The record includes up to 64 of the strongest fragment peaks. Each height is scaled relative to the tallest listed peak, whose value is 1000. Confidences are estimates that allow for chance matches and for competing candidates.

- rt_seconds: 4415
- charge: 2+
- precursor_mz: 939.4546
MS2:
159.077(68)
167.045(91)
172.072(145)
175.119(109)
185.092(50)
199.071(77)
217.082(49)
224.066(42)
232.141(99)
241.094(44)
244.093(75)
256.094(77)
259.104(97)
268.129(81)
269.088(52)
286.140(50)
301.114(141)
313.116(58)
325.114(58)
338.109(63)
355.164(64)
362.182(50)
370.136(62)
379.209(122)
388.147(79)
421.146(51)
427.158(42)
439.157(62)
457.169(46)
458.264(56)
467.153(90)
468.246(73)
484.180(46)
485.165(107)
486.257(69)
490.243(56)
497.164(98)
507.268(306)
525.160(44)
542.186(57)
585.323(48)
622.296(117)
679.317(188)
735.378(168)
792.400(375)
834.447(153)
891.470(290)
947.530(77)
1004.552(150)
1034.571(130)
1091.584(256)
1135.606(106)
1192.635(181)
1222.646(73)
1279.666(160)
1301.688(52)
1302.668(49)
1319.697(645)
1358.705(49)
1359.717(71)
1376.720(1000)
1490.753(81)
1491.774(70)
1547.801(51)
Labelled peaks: 172.072 = b2; 175.119 = y1; 232.141 = y2; 241.094 = SGN-H2O internal; 259.104 = SGN internal; 268.129 = PST-H2O internal; 286.140 = PST internal; 301.114 = b3; 362.182 = y3-NH3; 370.136 = b4-H2O; 379.209 = y3; 388.147 = b4; 427.158 = b5-H2O; 486.257 = PSTSL internal; 490.243 = y4-NH3; 507.268 = y4; 542.186 = b6-NH3; 585.323 = PSTSLV internal; 622.296 = y5; 735.378 = y6; 834.447 = y7; 947.530 = y8; 1034.571 = y9; 1135.606 = y10; 1222.646 = y11; 1301.688 = y12-H2O; 1302.668 = y12-NH3; 1319.697 = y12; 1490.753 = y14
Proposed peptide: (cam)-GGESGNPSTSLVLDQFGR (prob. 45%); GGESGNPSTSLVLD(cam)QFGR (prob. 10%)
The fragments leave the site open.
Measured neutral mass: 1876.895 Da

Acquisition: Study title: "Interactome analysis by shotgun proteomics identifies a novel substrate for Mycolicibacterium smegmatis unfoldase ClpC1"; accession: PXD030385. Organism: Mycolicibacterium smegmatis MC2 155. Enzyme: trypsin. Recorded on Q Exactive.